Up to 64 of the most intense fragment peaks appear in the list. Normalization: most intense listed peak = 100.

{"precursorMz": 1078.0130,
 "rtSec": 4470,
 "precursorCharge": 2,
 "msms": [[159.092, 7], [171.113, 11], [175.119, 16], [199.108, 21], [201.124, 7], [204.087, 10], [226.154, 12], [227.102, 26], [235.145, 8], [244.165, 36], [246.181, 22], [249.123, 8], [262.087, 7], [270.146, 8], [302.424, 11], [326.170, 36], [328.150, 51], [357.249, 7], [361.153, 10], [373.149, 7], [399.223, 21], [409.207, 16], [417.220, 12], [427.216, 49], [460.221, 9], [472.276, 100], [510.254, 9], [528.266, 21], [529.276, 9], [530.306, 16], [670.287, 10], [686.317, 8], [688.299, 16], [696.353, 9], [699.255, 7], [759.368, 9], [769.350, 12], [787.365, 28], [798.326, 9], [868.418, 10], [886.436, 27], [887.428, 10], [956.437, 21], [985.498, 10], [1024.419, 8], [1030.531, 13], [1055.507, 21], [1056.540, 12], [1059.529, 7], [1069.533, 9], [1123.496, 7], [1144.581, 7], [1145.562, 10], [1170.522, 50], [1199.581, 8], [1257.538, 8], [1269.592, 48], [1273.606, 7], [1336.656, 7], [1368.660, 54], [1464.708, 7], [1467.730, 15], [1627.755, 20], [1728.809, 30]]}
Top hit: TPEVTC(cam)VVVDVSH(ox)EDPEVK
Est. probability: 70%
Fragment matches: 246.18: y2 | 472.28: y4 | 956.44: y8 | 1055.51: y9 | 1170.52: y10 | 1269.59: y11 | 1368.66: y12 | 1467.73: y13 | 1627.76: y14 | 1728.81: y15 | 199.11: b2 | 328.15: b3 | 427.22: b4 | 528.27: b5 | 688.30: b6 | 787.37: b7 | 886.44: b8 | 985.50: b9 | 1199.58: b11 | 409.21: b4-H2O | 510.25: b5-H2O | 670.29: b6-H2O | 769.35: b7-H2O | 868.42: b8-H2O | 171.11: a2 | 399.22: a4 | 759.37: a7 | 201.12: int(VT) | 227.10: int(PE) | 262.09: int(TC(cam)) | 326.17: int(PEV) | 361.15: int(VTC(cam)) | 460.22: int(VTC(cam)V) | 686.32: int(PEVTC(cam)V)

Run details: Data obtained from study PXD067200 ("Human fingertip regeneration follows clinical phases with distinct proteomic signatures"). Organism of origin: Homo sapiens. Experimental condition: material: wound fluid; clinical group: fingertip amputation wound; treatment: silicone finger cap. Digestion enzyme: trypsin. The data come from Q Exactive HF.